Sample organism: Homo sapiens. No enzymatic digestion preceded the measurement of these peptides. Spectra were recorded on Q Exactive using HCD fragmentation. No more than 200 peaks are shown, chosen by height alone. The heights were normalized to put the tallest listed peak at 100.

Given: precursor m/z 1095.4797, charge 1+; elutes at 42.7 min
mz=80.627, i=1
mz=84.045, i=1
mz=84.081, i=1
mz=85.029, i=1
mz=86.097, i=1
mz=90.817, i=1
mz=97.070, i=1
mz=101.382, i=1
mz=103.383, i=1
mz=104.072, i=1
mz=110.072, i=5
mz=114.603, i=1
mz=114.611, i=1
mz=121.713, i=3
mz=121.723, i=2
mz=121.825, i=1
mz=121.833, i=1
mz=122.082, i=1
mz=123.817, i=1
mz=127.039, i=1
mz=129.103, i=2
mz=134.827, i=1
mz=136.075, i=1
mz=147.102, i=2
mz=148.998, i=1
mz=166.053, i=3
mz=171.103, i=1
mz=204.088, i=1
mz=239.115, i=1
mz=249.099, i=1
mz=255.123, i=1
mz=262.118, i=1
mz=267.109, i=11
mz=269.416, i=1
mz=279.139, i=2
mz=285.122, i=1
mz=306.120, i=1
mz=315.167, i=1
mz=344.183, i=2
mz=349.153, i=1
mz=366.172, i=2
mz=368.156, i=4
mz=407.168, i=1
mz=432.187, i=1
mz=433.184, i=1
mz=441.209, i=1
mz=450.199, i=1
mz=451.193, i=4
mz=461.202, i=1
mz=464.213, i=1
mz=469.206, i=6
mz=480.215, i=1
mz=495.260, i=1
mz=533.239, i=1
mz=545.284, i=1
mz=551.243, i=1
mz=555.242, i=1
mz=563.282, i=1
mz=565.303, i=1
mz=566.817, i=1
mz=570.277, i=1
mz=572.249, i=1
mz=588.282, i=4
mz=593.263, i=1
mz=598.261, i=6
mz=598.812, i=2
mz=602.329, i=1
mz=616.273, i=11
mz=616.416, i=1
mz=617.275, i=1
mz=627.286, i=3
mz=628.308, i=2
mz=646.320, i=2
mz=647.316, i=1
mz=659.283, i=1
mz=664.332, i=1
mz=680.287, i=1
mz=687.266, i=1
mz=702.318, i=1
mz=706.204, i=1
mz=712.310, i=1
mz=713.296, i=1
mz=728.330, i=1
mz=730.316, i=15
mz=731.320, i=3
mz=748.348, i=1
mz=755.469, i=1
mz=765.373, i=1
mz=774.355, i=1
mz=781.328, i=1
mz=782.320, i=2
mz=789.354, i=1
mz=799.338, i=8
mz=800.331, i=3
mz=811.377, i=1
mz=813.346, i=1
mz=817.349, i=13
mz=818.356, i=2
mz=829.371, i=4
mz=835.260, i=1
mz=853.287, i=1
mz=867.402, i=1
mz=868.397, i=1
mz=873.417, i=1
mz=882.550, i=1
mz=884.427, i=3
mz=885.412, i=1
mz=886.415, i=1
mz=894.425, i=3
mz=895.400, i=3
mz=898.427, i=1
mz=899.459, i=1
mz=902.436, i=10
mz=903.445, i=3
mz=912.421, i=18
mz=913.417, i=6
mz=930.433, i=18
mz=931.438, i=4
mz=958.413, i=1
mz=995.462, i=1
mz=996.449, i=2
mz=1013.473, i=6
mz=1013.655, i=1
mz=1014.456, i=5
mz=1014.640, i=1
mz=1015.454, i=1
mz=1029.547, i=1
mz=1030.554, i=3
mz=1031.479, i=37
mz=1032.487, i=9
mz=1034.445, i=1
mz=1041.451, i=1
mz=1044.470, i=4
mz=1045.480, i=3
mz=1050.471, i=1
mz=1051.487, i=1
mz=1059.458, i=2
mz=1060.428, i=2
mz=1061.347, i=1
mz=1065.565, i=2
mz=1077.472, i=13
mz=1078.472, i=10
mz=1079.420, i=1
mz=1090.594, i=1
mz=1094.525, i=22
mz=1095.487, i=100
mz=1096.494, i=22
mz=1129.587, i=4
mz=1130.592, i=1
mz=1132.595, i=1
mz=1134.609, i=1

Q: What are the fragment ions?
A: y1 (166.053); y2 (279.139); y3 (366.172); y4 (480.215); y5 (627.286); y6 (728.330); y7 (829.371); y8 (958.413); b2 (267.109); b3 (368.156); b4 (469.206); b5 (616.273); b6 (730.316); b7 (817.349); b8 (930.433); y5-CH4SO (563.282); y6-CH4SO (664.332); y7-H2O (811.377); y8-CH4SO (894.425); b4-H2O (451.193); b5-H2O (598.261); b6-H2O (712.310); b6-NH3 (713.296); b7-H2O (799.338); b7-NH3 (800.331); b8-H2O (912.421); a2 (239.115); a4 (441.209); a5 (588.282); a6 (702.318); a7 (789.354); a8 (902.436); parent-CH4SO (1031.479); parent-H2O (1077.472); parent (1095.487); internal-FN (262.118); internal-NSI (315.167); internal-FNS (349.153); internal-TFNS (450.199); internal-TTFN (464.213); immonium E-H2O (84.045); immonium L/I (86.097); immonium H (110.072); b5 M+1 (617.275); b6 M+1 (731.320); b7 M+1 (818.356); a8 M+1 (903.445); b8-H2O M+1 (913.417); b8 M+1 (931.438); parent-CH4SO M+1 (1032.487); parent-H2O M+1 (1078.472); parent M+1 (1096.494)

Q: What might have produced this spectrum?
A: HETTFNSIM[Oxidation] - 99%

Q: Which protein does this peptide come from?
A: Actin, cytoplasmic 2 (ACTG1, P63261), residues 275 to 283 (shared; other genes: 6).

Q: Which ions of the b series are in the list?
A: b2, b3, b4, b5, b6, b7 and b8.